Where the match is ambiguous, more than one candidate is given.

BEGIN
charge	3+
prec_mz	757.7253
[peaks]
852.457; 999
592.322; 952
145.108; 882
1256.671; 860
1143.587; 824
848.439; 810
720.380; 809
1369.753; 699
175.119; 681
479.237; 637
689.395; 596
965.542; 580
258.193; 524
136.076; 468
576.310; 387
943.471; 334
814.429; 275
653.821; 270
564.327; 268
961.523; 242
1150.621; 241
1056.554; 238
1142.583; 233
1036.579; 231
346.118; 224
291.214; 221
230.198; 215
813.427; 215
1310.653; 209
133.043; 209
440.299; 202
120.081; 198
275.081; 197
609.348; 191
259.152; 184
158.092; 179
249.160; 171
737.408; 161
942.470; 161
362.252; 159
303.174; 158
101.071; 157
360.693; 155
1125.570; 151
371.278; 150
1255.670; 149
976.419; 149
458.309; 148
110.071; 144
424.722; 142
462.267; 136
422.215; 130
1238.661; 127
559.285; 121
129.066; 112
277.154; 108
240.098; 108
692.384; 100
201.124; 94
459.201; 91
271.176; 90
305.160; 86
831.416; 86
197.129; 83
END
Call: (+144.10)-NYGLQQLC(+57.02)NALYLNSSLR - 99%
Molecular formula: C96[13C]3H159N28[15N]O30S | Monoisotopic mass: 2270.1599 Da | Cleavages seen: 15 of 17 | Protein's organism: Mus musculus | Order not fixed by the main ion series: S15-L17
Annotation: 101.071 imm Q | 133.043 imm C(cam) | 136.076 imm Y | 145.108 cleaved tag | 158.092 y1-17 | 175.119 y1 | 201.124 int SL | 249.160 int LY-28 | 259.152 b1 | 271.176 y2-17 | 275.081 int C(+57.02)N | 277.154 int LY | 346.118 int C(+57.02)NA | 422.215 b2 | 459.201 int LC(+57.02)NA | 462.267 y4 | 479.237 b3 | 559.285 y5-17 | 564.327 a4 | 576.310 y5 | 592.322 b4 | 689.395 y6 | 692.384 a5 | 720.380 b5 | 831.416 b6-17 | 848.439 b6 | 852.457 y7 | 961.523 b7 | 965.542 y8 | 1036.579 y9 | 1150.621 y10 | 1310.653 y11

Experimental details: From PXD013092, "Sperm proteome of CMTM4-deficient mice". The biological material was derived from Mus musculus. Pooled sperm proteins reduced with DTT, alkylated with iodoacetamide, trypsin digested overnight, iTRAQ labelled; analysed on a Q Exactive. The digestion used trypsin. The measurements were made on Q Exactive.